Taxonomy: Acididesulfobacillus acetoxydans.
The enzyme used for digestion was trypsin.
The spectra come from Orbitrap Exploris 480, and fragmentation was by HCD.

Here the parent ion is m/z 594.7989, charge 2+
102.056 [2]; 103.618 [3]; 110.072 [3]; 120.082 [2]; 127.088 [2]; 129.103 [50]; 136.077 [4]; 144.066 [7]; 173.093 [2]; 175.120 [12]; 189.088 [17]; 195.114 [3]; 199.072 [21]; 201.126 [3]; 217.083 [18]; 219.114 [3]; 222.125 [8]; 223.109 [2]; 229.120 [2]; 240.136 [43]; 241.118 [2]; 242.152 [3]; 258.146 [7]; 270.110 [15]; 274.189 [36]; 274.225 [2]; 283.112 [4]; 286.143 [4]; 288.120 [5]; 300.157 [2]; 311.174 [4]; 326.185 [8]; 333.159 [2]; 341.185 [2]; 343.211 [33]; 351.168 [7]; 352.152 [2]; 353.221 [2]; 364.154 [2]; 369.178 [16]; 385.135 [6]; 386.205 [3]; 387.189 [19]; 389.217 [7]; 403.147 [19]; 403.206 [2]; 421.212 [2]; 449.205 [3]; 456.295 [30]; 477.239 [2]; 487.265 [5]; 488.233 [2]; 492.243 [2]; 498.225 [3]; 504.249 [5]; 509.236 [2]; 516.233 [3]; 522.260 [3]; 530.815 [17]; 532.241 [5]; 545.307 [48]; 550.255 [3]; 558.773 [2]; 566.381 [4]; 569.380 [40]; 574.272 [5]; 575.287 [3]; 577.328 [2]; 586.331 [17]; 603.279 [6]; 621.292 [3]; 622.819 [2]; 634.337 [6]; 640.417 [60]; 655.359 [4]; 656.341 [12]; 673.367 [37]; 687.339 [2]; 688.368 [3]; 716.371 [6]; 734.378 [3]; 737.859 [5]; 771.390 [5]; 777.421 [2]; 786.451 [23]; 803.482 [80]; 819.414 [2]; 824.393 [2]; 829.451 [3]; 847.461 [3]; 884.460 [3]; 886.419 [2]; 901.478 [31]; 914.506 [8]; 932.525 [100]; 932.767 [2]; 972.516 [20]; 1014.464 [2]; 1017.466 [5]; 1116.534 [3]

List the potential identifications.
DTADLQGVDVR
Estimated confidence: 0.99

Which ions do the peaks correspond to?
545.307 y5, 673.367 y6, 274.189 y2, 901.478 y8, 786.451 y7, 199.072 b2-H2O, 972.516 y9, 403.147 b4, 217.083 b2, 189.088 a2, 270.110 b3-H2O, 656.341 y6-NH3, 175.120 y1, 389.217 y3, 385.135 b4-H2O, 288.120 b3, 655.359 y6-H2O, 516.233 b5, 884.460 y8-NH3, 498.225 b5-H2O, 300.157 internal ADL
Probably mixed in: EKEYALLPAR/2 at m/z 595.34, with 258.146 b2, 343.211 y3, 387.189 b3, 456.295 y4, 550.255 b4, 569.380 y5, 621.292 b5, 640.417 y6, 734.378 b6, 803.482 y7, 847.461 b7, 932.525 y8